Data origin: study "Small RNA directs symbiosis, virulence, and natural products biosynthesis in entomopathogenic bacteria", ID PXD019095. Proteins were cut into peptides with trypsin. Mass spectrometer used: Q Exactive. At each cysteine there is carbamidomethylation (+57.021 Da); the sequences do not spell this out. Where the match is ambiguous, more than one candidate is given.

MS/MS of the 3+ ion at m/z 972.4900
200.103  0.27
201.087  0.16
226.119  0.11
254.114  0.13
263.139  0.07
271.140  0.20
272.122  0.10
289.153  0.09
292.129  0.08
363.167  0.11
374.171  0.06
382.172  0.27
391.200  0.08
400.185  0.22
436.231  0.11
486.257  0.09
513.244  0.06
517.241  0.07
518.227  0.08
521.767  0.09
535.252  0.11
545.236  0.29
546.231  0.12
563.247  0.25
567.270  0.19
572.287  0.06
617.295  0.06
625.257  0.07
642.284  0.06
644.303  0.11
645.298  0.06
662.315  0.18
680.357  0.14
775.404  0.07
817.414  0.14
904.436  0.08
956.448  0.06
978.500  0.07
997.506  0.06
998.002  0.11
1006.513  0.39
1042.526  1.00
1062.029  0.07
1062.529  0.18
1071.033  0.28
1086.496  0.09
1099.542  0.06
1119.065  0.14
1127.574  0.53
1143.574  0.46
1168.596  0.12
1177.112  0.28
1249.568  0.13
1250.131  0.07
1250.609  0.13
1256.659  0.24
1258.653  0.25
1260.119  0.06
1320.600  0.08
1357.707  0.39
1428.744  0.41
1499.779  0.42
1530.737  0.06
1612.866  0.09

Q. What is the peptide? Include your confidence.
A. {"EAAQYVLEGNNNLAATLTPQHLMFNR": "99%"}

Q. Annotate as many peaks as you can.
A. 200.103 = internal AQ, 201.087 = b2, 226.119 = internal PQ, 254.114 = b3-18, 263.139 = internal YV, 271.140 = internal AAQ, 272.122 = b3, 292.129 = internal QY, 363.167 = internal AQY, 382.172 = b4-18, 391.200 = internal QYV, 400.185 = b4, 436.231 = y3, 521.767 = y8^2, 535.252 = a5, 545.236 = b5-18, 546.231 = b5-18 13C, 563.247 = b5, 567.270 = y4, 572.287 = y9^2, 644.303 = b6-18, 645.298 = b6-18 13C, 662.315 = b6, 680.357 = y5, 775.404 = b7, 817.414 = y6, 904.436 = b8, 997.506 = y18-18^2, 998.002 = y18-17^2, 1006.513 = y18^2, 1042.526 = y8, 1062.029 = y19-18^2, 1062.529 = y19-17^2, 1071.033 = y19^2, 1119.065 = y20-17^2, 1127.574 = y20^2, 1143.574 = y9, 1168.596 = y21-17^2, 1177.112 = y21^2, 1250.131 = y22-17^2, 1256.659 = y10, 1357.707 = y11, 1428.744 = y12, 1499.779 = y13, 1612.866 = y14

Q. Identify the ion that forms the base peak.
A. The ion observed at m/z 1042.526 is y8. It represents the last 8 residues (PQHLMFNR), charge 1+.

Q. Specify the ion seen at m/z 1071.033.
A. m/z 1071.033 is assigned as y19^2, that is, the last 19 residues (EGNNNLAATLTPQHLMFNR), charge 2+.

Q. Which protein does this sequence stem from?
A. Dihydroorotase (pyrC, Q7N5W0), residues 183 to 208.

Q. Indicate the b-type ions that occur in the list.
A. b2, b3, b4, b5, b6, b7 and b8.